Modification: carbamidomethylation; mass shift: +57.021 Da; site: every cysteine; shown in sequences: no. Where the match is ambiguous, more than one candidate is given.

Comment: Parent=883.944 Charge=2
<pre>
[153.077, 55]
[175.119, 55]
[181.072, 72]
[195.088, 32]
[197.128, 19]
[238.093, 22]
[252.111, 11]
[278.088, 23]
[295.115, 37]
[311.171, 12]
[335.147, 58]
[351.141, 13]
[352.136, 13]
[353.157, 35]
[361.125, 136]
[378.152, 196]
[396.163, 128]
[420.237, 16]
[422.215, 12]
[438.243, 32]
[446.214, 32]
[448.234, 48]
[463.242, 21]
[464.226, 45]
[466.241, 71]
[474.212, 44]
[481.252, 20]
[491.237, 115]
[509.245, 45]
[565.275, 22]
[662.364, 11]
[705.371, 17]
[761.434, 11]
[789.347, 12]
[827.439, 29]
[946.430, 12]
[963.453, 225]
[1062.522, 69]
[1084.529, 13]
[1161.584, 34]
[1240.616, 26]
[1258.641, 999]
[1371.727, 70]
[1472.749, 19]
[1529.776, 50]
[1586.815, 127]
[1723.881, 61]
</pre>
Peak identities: 153.077 a1+, 175.119 y1+, 181.072 b1+, 197.128 int(PV), 238.093 b2+, 295.115 b3+, 378.152 b4-H2O+, 396.163 b4+, 481.252 a5+, 491.237 b5-H2O+, 509.245 b5+, 565.275 y4+, 705.371 b7+, 946.430 y8-NH3+, 963.453 y8+, 1062.522 y9+, 1161.584 y10+, 1258.641 y11+, 1371.727 y12+, 1586.815 y15+
Possible sequences:
1. [Carbamyl]-HGGTIPVVPTAEFQDR, high, 90%
Explained intensity: 72%
Cleavages seen: 10 of 15
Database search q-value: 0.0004
From protein: Glutamate dehydrogenase 1, mitochondrial (Glud1, P10860)
Organism: Rattus norvegicus
Order not fixed by the main ion series: P9-E12, F13-D15

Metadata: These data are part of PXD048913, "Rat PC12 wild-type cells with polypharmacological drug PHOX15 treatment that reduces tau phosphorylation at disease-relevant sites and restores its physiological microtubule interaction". The sample analysed here came from Rattus norvegicus. Digestion enzyme: trypsin. Data were collected on Q Exactive.